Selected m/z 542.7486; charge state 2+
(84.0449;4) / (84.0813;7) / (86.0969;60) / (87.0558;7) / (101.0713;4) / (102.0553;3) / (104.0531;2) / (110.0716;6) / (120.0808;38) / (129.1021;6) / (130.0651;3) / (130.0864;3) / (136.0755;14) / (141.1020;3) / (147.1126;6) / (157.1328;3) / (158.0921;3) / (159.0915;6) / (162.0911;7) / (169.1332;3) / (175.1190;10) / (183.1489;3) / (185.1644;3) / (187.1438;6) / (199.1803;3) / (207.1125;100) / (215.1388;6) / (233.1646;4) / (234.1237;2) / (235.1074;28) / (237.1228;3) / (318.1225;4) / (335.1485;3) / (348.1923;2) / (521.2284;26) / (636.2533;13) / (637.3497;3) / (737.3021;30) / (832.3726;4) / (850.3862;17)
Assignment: SFLTDWC(+57.02)R (confidence 99%)
PTMs: carbamidomethylation on C7; Formula: C48H69N13O14S; Monoisotopic mass: 1083.4808 Da; Precursor mass error: +1.7 ppm; Matched intensity: 78%; Backbone bonds with an ion: 6 of 7; Organism: Dicentrarchus labrax
Peak assignments:
86.10	immonium L/I
120.08	immonium F
158.09	y_1-17
159.09	immonium W
175.12	y_1
187.14	int(LT-28)
207.11	a_2
215.14	int(LT)
235.11	b_2
318.12	y_2-17
335.15	y_2
348.19	b_3
521.23	y_3
636.25	y_4
737.30	y_5
832.37	y_6-18
850.39	y_6

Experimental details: Sample origin: Dicentrarchus labrax. Proteolytic enzyme: trypsin. The mass spectrometer was Q Exactive.